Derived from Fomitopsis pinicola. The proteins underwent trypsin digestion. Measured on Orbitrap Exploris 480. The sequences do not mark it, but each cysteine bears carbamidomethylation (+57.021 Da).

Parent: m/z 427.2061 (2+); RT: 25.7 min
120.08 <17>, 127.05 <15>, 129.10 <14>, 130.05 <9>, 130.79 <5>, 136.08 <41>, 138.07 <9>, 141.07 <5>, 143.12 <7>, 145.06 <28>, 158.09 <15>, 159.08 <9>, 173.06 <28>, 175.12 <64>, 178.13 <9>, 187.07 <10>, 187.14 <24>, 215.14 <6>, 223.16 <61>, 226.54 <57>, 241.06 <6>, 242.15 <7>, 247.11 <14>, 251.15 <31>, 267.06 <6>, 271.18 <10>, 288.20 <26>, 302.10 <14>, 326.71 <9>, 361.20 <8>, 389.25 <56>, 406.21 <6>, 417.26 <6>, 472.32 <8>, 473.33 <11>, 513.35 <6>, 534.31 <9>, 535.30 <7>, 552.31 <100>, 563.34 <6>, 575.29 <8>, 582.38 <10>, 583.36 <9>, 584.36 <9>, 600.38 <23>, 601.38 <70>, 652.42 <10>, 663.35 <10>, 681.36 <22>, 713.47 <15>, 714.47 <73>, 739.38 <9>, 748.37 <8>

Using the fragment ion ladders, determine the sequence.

For the precursor at m/z 427.2061 in charge state 2+, the neutral mass is 852.398 Da.

y ions in order from the C-terminus, measured from water plus a proton (19.018):
y1 175.12: +156.10 = R
y2 288.20: +113.08 = L/I
y3 389.25: +101.05 = T
y4 552.31: +163.06 = Y
y5 681.36: +129.05 = E
From the end of the y ladder to the whole peptide (MH+): 172.04 = a gap, perhaps D + G

b ladder (N-terminus first), start = proton (1.007):
b2 173.06: +172.05 = a gap, perhaps D + G
b3 302.10: +129.04 = E

Reading, N- to C-terminus: [172.05 Da]EYTLR (unresolved stretches are given as masses). I and L are not distinguished.

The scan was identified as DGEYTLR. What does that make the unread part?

Gap 172.05 -> DG (172.048)
Total: 852.398 Da calculated, 852.398 Da from the precursor.

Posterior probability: 99%
Ions assigned:
ion	m/z
y1 +R	175.12
y2 +L	288.20
y3 +T	389.25
y4 +Y	552.31
y5 +E	681.36
b2 +DG	173.06
b3 +E	302.10
y1-NH3	158.09
y2-NH3	271.18
y5-H2O	663.35
a2	145.06
internal-GE-CO	159.08
internal-GE	187.07
internal-TL-CO	187.14
internal-TL	215.14
immonium Y	136.08